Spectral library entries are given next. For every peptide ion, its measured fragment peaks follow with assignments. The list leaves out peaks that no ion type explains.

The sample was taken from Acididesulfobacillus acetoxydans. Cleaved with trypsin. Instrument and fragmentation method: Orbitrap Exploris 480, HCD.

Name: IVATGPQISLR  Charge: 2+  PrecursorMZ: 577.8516
(101.072 8) Q immonium;
(175.121 23) y1;
(185.166 71) a2;
(213.161 76) b2;
(284.201 12) b3;
(375.242 9) y3;
(436.261 9) y8^2;
(462.767 9) y9-18^2;
(713.439 22) y6;
(770.459 38) y7;
(871.503 42) y8;
(942.543 100) y9;
(1041.608 12) y10
P(correct): 99%